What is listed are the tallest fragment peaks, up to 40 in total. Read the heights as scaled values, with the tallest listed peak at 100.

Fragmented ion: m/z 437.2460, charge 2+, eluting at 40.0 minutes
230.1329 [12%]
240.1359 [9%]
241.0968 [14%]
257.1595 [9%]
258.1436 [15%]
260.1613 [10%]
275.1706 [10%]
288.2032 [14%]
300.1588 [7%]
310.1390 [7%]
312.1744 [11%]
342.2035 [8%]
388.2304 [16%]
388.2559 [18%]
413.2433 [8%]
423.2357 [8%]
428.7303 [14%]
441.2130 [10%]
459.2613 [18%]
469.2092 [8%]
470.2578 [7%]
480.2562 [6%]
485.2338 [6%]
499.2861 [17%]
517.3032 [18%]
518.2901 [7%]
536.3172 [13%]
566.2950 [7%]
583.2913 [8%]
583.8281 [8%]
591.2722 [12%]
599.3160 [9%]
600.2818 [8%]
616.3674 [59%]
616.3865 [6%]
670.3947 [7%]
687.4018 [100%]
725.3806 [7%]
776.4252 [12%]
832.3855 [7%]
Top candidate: WAVELQK
Reliability: 0.99
Next best: none close
Modified residues: none | Elemental formula: C41H64N10O11 | Theoretical neutral mass: 872.4756 Da | Precursor mass error: +2.1 ppm | Intensity explained: 54% | Backbone bonds with an ion: 5 of 6 | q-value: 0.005 | Species: Homo sapiens | Neutral mass: 872.477 Da | Termini: one end was not made by the enzyme
Peak assignments:
230.1329 [12%] a2
240.1359 [9%] ?
241.0968 [14%] ?
257.1595 [9%] y2-H2O
258.1436 [15%] y2-NH3
260.1613 [10%] ?
275.1706 [10%] y2
288.2032 [14%] ?
300.1588 [7%] ?
310.1390 [7%] ?
312.1744 [11%] ?
342.2035 [8%] VEL internal
388.2304 [16%] ?
388.2559 [18%] y3
413.2433 [8%] ?
423.2357 [8%] ?
428.7303 [14%] parent-NH3++
441.2130 [10%] ?
459.2613 [18%] ?
469.2092 [8%] ?
470.2578 [7%] VELQ internal
480.2562 [6%] ?
485.2338 [6%] ?
499.2861 [17%] y4-H2O
517.3032 [18%] y4
518.2901 [7%] ?
536.3172 [13%] ?
566.2950 [7%] ?
583.2913 [8%] ?
583.8281 [8%] ?
591.2722 [12%] ?
599.3160 [9%] b5
600.2818 [8%] ?
616.3674 [59%] y5
616.3865 [6%] ?
670.3947 [7%] ?
687.4018 [100%] y6
725.3806 [7%] ?
776.4252 [12%] ?
832.3855 [7%] ?

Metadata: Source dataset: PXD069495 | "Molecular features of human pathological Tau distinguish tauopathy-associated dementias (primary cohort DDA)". The sample originates from Homo sapiens. Sample details: material: cerebral cortex; clinical group: chronic traumatic encephalopathy; extract: sarkosyl-insoluble fraction. The digestion used trypsin. Spectrometer: timsTOF Pro.